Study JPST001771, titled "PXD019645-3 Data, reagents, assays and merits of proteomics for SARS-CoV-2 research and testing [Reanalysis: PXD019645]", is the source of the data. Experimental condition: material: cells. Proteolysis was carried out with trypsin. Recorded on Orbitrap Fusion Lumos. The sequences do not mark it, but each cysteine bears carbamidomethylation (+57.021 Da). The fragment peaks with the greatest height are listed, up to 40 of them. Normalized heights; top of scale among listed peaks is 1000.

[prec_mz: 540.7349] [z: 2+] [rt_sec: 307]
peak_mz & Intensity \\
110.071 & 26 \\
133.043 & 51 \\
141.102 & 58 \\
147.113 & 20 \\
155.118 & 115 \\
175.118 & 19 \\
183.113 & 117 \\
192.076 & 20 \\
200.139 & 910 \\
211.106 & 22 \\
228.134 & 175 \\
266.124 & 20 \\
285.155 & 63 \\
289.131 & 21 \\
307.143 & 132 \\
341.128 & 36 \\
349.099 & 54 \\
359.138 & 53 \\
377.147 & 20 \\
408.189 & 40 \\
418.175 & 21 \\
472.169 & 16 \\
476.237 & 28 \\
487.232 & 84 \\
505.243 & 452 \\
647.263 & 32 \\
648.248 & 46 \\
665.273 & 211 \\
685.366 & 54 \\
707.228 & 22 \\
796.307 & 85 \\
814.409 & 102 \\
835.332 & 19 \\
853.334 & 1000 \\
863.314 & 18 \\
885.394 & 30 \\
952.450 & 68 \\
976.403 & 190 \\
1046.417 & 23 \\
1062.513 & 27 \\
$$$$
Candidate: NIGMCPTCK [99%]
Chemical formula: C42H73N13O14S3 | Theoretical neutral mass: 1079.4562 Da | Explained intensity: 78% | Backbone bonds with an ion: 7 of 8 | Precursor neutral mass: 1079.455 Da | Order taken from the database: N1-I2
Matched peaks:
  133.043 Imm-C(cam)
  147.113 y1
  200.139 a2
  211.106 b2-NH3
  228.134 b2
  285.155 b3
  289.131 y2-H2O
  307.143 y2
  341.128 internal CPT-H2O
  349.099 internal GMC
  359.138 internal CPT
  408.189 y3
  487.232 y4-H2O
  505.243 y4
  647.263 y5-H2O
  648.248 y5-NH3
  665.273 y5
  796.307 y6
  835.332 y7-H2O
  853.334 y7